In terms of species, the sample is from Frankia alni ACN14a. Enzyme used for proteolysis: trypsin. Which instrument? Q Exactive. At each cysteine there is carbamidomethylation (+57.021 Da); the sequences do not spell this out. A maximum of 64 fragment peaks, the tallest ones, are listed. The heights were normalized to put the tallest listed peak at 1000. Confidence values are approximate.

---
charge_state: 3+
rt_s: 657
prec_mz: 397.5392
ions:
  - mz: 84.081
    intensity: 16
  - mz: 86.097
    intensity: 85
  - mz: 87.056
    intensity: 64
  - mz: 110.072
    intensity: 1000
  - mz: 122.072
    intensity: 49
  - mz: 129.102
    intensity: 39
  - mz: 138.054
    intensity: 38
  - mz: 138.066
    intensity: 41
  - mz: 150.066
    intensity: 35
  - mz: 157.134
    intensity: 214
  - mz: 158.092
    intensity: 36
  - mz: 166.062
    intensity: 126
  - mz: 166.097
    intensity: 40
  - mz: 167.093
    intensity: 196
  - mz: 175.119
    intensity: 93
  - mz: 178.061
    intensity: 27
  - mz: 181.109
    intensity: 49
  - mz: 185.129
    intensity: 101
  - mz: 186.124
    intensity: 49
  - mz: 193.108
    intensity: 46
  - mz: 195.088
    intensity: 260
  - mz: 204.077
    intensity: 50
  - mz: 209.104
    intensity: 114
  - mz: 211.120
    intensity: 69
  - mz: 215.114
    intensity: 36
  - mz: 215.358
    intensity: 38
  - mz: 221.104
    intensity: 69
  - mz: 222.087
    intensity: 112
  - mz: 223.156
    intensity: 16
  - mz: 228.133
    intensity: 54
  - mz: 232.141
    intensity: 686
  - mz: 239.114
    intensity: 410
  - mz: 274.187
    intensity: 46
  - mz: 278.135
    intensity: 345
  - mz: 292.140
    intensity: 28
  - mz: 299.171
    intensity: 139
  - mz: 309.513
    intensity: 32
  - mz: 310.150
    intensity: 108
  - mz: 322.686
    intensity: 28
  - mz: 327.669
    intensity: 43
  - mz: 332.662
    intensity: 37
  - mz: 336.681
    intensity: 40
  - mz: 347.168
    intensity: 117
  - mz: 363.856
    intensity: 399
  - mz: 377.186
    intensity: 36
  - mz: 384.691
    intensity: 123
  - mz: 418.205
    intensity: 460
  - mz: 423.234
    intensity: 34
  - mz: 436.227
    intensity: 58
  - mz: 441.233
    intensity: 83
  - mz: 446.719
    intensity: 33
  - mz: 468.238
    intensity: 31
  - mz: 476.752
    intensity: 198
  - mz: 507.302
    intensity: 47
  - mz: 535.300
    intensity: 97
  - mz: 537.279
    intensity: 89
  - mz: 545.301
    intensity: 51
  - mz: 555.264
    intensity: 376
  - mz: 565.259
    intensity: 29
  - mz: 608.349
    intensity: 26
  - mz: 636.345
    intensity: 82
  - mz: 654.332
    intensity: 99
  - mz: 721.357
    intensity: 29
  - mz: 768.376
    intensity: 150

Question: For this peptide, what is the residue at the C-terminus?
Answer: Arginine (R).

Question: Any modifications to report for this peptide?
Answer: No reportable modification.

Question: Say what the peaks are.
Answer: immonium L/I at 86.097 | immonium N at 87.056 | immonium H at 110.072 | internal-AL-28 at 157.134 | y1-17 at 158.092 | y1 at 175.119 | internal-HA-28 at 181.109 | internal-AL at 185.129 | internal-HA at 209.104 | a2 at 211.120 | y2-17 at 215.114 | b2-18 at 221.104 | internal-LN at 228.133 | y2 at 232.141 | b2 at 239.114 | y5(2+) at 278.135 | b3-18 at 292.140 | internal-ALN at 299.171 | b3 at 310.150 | y6(2+) at 327.669 | y3 at 347.168 | y10(3+) at 363.856 | y7(2+) at 384.691 | y4 at 418.205 | b4 at 423.234 | internal-HALN at 436.227 | y8(2+) at 441.233 | y9-17(2+) at 468.238 | y9(2+) at 476.752 | b5 at 537.279 | y5 at 555.264 | a6 at 608.349 | b6 at 636.345 | y6 at 654.332 | y7 at 768.376

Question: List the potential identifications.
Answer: THALNVHADGR 99%